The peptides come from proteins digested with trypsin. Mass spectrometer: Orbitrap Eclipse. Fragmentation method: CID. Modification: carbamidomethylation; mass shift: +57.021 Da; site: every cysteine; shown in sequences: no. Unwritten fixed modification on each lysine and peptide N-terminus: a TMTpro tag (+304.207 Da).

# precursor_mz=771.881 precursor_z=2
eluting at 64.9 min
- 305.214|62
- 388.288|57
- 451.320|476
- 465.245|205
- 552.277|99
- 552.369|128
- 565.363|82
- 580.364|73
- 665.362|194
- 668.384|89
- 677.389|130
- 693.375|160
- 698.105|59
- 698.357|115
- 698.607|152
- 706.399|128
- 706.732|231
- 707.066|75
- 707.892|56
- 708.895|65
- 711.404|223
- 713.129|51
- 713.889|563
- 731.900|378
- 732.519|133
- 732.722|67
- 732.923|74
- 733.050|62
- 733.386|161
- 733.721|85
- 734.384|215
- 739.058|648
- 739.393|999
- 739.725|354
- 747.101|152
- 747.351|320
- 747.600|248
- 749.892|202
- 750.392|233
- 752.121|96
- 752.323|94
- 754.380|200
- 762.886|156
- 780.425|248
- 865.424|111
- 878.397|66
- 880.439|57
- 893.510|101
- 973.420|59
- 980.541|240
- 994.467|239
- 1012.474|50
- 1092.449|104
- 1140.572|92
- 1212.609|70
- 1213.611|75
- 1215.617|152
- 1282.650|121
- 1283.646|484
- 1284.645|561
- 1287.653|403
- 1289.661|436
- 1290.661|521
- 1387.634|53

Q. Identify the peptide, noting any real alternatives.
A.
* CSLS(+79.97)MEK (99%)

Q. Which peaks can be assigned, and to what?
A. whole tag at 305.214, y1 at 451.320, b1 at 465.245, b2 at 552.277, y2 at 580.364, b3 at 665.362, y3 at 711.404, b4-H3PO4 at 734.384, y4-H3PO4 at 780.425, b5-H3PO4 at 865.424, y4 at 878.397, y5-H3PO4 at 893.510, y6-H3PO4 at 980.541, b6-H3PO4 at 994.467, b6 at 1092.449

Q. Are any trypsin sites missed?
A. It has none.

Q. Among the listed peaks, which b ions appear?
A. b1, b2, b3 and b6.